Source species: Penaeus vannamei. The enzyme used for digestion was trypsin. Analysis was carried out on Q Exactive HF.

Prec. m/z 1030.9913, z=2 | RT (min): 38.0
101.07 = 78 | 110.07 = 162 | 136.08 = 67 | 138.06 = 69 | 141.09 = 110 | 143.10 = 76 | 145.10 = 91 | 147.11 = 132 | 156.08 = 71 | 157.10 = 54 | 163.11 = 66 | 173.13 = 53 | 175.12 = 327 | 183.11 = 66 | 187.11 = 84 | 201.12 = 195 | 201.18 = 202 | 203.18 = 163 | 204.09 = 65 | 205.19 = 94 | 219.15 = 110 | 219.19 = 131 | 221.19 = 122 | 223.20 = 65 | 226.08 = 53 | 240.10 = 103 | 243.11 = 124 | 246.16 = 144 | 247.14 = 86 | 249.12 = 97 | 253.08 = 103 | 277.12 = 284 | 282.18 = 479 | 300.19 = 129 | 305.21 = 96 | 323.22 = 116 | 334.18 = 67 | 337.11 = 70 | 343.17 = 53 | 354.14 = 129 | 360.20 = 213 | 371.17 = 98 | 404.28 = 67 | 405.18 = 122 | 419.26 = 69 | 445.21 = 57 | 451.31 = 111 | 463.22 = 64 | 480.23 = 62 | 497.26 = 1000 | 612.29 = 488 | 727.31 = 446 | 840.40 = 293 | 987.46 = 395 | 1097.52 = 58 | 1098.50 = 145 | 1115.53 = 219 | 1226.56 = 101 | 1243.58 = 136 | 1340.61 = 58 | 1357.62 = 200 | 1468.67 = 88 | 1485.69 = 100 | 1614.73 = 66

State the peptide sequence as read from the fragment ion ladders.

Neutral precursor mass: 2059.968 Da, from m/z 1030.9913 at charge 2+.

Beginning at water plus a proton (19.018), read the y ions from the C-terminus:
y1 175.12: +156.10 = R
y2 246.16: +71.04 = A
y3 360.20: +114.04 = N
y4 497.26: +137.06 = H
y5 612.29: +115.03 = D
y6 727.31: +115.02 = D
y7 840.40: +113.09 = L/I
y8 987.46: +147.06 = F
y9 1115.53: +128.07 = Q
y10 1243.58: +128.05 = Q
y11 1357.62: +114.04 = N
y12 1485.69: +128.07 = Q
y13 1614.73: +129.04 = E
End of the y ladder to MH+: 446.25 = a gap, not read here

b series from the N-terminal end, starting value H+ (1.007):
b2 201.12: +200.11 = a mass that would fit L/I + S, or T + V
b3 300.19: +99.07 = V

Across the two ladders, b 300.19 to the complement of y 1614.73: 147.06 = F

From these steps alone: [200.11 Da]VFEQNQQFLDDHNAR. L = Leu or Ile.

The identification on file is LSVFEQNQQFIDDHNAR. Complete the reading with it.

- LS: calculated 200.116, observed 200.11
Peptide mass: 2059.971 Da (calculated).

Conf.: 99%
Annotation: 101.07 [Imm-Q], 110.07 [Imm-H], 173.13 [a_2], 175.12 [y_1], 183.11 [b_2-H2O], 187.11 [internal SV], 201.12 [b_2], 219.15 [internal VF-CO], 243.11 [internal QN], 246.16 [y_2], 247.14 [internal VF], 249.12 [internal FE-CO], 277.12 [internal FE], 282.18 [b_3-H2O], 300.19 [b_3], 334.18 [internal SVF], 343.17 [y_3-NH3], 360.20 [y_3], 371.17 [internal QNQ], 405.18 [internal FEQ], 463.22 [internal SVFE], 480.23 [y_4-NH3], 497.26 [y_4], 612.29 [y_5], 727.31 [y_6], 840.40 [y_7], 987.46 [y_8], 1097.52 [y_9-H2O], 1098.50 [y_9-NH3], 1115.53 [y_9], 1226.56 [y_10-NH3], 1243.58 [y_10], 1340.61 [y_11-NH3], 1357.62 [y_11], 1468.67 [y_12-NH3], 1485.69 [y_12], 1614.73 [y_13]